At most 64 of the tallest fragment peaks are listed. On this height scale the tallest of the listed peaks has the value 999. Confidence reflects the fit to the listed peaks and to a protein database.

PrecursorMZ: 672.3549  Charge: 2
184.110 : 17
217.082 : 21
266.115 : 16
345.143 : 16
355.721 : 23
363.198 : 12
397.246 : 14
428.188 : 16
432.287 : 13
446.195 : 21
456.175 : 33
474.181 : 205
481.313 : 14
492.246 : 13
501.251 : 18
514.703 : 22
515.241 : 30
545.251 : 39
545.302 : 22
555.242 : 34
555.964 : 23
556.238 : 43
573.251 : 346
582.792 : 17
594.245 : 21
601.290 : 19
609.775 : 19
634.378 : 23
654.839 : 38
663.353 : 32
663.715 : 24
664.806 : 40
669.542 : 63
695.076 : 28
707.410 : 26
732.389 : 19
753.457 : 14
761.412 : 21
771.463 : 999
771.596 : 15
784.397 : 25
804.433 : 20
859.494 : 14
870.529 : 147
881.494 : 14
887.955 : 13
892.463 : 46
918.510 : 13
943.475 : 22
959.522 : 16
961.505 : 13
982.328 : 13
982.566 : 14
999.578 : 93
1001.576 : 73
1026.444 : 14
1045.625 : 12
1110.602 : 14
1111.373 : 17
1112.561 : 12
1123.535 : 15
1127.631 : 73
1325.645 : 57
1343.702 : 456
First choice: DTQEVPLEK[+86.0368]AK (prob. 0.80); DTQEVPLEKAK[+86.0368] (prob. 0.05)
Observed mass: 1342.695 Da
Ions assigned (best match): y3 at 432.287; y6 at 771.463; y7 at 870.529; y8 at 999.578; y9 at 1127.631; b2 at 217.082; b3 at 345.143; b4 at 474.181; b5 at 573.251; y6-H2O at 753.457; y9-NH3 at 1110.602; b4-H2O at 456.175; b5-H2O at 555.242; precursor-H2O²⁺ at 663.353; precursor at 1343.702

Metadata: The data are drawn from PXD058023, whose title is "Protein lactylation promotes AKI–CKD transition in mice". Source species: Mus musculus. Conditions of this sample: material: kidney. For digestion, trypsin was used. Source instrument: timsTOF Pro. These are deconvoluted peaks, so an ion of higher charge, the precursor included, can appear at its 1+ m/z.